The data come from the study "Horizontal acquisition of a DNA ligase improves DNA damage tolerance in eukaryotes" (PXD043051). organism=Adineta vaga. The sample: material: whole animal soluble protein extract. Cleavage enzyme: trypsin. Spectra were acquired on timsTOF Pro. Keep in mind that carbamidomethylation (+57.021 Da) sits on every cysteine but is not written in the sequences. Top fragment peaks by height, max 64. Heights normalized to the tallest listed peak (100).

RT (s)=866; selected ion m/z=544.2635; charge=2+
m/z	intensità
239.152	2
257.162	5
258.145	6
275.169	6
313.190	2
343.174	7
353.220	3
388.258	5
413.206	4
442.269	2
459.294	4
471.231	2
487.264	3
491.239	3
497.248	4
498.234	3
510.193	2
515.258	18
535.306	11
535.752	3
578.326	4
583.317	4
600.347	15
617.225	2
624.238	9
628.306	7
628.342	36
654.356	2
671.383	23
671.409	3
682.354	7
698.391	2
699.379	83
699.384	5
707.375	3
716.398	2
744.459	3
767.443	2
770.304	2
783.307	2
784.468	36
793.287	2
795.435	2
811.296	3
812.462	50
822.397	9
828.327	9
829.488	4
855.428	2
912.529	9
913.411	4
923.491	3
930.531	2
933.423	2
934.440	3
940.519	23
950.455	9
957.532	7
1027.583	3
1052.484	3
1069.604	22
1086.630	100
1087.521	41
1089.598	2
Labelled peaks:
ion	m/z
b(4)	510.19
precursor-NH3(2+)	535.75
y(5)	578.33
b(5)	624.24
y(6)	707.38
b(7)-NH3	811.30
y(7)	822.40
b(7)	828.33
y(8)-NH3	933.42
y(8)	950.46
precursor	1087.52
Match: HQDENFGLK
How sure: 0.90
Chemical formula: C47H70N14O16
Calculated monoisotopic mass: 1086.5094 Da
Backbone bonds with an ion: 6 of 8
Precursor neutral mass: 1086.512 Da
Residues the ladder does not order: F6-G7, L8-K9